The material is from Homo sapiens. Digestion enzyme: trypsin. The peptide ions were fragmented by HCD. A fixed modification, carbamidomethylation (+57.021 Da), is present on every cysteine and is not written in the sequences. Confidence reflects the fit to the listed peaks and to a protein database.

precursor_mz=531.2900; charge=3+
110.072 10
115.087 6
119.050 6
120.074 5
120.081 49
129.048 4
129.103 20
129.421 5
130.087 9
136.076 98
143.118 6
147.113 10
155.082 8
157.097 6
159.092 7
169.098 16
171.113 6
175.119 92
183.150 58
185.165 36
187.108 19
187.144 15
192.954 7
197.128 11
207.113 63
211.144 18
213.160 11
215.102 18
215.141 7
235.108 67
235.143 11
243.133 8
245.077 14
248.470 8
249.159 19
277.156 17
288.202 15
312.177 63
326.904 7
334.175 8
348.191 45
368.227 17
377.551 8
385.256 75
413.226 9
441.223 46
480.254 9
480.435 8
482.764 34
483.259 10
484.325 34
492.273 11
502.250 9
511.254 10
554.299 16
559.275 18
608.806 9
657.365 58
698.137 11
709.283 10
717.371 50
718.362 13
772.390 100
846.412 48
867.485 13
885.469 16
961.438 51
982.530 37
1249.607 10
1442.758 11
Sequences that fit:
1) AYLYVPLN(+0.98)GSQPIR	99%
Chemical formula: C74H114N18O21
Precursor mass error: +4.8 ppm
Share of listed intensity explained: 51%
Protein match: Protein FAM221A (FAM221A, A4D161)
Species: Homo sapiens
Observed mass: 1590.848 Da
Residues whose order the peaks leave open: A1-Y2, P6-L7, G9-Q11
Annotation:
136.076,imm. Y
175.119,y1
183.150,internal-PL-CO
197.128,internal-VP
207.113,a2
211.144,internal-PL
235.108,b2
249.159,internal-YL-CO
277.156,internal-YL
288.202,y2
348.191,b3
368.227,y3-NH3
385.256,y3
482.764,y9-H2O 2+
483.259,y9-NH3 2+
511.254,b4
657.365,y6
772.390,y7
982.530,y9